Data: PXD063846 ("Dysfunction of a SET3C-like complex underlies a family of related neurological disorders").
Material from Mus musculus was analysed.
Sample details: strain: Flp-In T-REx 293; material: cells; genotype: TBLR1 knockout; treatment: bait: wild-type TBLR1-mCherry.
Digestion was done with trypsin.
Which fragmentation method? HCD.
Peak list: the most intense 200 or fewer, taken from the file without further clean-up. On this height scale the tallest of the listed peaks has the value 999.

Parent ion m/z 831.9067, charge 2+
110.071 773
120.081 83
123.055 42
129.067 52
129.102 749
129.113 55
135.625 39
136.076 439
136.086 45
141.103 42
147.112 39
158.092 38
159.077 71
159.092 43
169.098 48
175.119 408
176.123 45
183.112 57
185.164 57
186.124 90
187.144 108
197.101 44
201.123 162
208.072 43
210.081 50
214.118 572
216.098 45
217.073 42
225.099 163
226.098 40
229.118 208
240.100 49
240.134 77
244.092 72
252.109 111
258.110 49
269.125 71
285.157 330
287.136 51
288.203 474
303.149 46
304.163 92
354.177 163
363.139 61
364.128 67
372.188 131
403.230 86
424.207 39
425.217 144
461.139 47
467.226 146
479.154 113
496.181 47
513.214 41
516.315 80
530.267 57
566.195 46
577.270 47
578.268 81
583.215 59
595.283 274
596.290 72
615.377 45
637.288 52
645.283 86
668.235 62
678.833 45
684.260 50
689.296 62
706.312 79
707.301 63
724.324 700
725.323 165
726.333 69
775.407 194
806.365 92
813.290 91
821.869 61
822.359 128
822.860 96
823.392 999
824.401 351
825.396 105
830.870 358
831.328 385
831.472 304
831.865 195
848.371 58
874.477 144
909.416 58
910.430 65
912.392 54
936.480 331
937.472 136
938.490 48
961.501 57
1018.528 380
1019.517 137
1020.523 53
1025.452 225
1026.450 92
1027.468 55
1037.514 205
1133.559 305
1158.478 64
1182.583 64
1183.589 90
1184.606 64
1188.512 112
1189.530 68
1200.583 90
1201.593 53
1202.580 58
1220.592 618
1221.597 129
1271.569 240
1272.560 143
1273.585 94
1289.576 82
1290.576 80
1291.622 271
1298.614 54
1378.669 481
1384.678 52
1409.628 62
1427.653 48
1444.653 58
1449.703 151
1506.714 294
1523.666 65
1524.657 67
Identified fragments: 823.392 (precursor-NH3++), 129.102 (a1), 1220.592 (y11), 214.118 (b2), 1378.669 (y13), 288.203 (y2), 175.119 (y1), 1018.528 (y9), 285.157 (b3), 1133.559 (y10), 1506.714 (y15), 1291.622 (y12), 229.118 (internal-LD), 775.407 (y6), 354.177 (b4-H2O), 201.123 (internal-LD-CO), 1449.703 (y14), 874.477 (y7), 425.217 (b5-H2O), 372.188 (b4), 1221.597 (y11 isotope), 186.124 (a2), 403.230 (y3), 645.283 (b7), 516.315 (y4), 159.077 (internal-AS), 1202.580 (y11-H2O), 530.267 (b6), 961.501 (y8), 129.113 (immonium R), 129.067 (internal-GA), 287.136 (internal-GASA), 615.377 (y5), 216.098 (internal-GAS), 176.123 (y1 isotope), 158.092 (y1-NH3)
Likeliest peptide: [Carbamidomethyl]-VGASASDGSVC[Carbamidomethyl]VLDLR [probable]
Modifications: carbamidomethylation on the N-terminus and carbamidomethylation on C11 | Theoretical neutral mass: 1661.8043 Da | Mass error: -3.3 ppm